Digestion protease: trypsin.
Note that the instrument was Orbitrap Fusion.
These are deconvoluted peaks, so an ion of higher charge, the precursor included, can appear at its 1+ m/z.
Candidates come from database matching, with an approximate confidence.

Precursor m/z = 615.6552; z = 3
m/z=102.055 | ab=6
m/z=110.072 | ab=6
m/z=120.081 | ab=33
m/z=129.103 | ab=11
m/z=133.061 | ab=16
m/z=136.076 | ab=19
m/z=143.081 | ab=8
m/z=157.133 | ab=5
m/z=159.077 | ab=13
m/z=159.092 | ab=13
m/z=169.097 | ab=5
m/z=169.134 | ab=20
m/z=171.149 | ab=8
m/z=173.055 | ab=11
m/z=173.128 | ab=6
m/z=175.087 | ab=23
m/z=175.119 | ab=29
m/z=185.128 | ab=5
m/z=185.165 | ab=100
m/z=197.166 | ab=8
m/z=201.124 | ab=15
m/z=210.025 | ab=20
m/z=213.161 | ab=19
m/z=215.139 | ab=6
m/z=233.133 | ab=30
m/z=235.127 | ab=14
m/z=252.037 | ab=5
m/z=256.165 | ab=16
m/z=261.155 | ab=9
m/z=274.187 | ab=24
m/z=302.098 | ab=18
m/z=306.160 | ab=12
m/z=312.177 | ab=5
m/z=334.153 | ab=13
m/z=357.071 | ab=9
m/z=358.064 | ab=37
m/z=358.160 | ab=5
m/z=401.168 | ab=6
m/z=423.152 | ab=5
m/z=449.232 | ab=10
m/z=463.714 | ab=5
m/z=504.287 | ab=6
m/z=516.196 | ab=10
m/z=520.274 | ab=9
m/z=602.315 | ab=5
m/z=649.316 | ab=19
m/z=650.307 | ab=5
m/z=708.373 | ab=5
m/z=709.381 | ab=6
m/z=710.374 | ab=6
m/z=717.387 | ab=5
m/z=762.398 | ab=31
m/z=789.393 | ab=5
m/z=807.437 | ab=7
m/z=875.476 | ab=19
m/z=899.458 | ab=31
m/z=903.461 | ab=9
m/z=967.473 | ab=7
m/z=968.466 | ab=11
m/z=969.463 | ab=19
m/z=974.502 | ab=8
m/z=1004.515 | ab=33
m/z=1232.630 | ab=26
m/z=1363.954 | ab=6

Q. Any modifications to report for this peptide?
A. None.

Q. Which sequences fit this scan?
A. VLGDEVDIEIIEAHHR
Conf.: 0.99

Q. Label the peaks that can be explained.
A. y1+ at 175.119, y2+ at 312.177, y3+ at 449.232, y4+ at 520.274, y5+ at 649.316, y6+ at 762.398, y7+ at 875.476, y8+ at 1004.515, y10+ at 1232.630, b2+ at 213.161, a2+ at 185.165, int(GDE) at 302.098, int(DIE) at 358.160, int(GDEV) at 401.168, imm(E) at 102.055, imm(H) at 110.072

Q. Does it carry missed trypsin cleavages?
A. The peptide contains none.

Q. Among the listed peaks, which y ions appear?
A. y1, y2, y3, y4, y5, y6, y7, y8 and y10.

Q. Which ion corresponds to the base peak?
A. The ion a2+ accounts for m/z 185.165: the first 2 residues (VL), charge 1+, minus CO.